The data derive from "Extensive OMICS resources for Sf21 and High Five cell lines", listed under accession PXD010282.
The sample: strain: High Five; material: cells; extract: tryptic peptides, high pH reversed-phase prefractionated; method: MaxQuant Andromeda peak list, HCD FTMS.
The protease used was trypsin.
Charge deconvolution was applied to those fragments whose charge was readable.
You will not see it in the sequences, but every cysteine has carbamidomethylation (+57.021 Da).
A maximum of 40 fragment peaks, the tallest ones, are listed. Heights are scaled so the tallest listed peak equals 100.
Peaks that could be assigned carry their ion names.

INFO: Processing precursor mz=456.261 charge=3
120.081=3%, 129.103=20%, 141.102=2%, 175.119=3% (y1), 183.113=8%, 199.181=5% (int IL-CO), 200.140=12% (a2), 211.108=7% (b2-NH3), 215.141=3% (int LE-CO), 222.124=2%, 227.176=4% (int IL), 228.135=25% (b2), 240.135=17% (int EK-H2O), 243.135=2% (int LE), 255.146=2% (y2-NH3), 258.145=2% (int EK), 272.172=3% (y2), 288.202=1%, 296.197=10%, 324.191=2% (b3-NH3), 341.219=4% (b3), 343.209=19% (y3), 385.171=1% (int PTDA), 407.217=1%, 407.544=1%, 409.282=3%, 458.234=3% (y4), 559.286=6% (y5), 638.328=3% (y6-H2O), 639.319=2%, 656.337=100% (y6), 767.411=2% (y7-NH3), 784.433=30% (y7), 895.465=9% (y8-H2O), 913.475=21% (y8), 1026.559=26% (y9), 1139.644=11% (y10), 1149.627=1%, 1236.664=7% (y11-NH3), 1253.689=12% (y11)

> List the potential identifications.
- LNILEKPTDAPR - near certain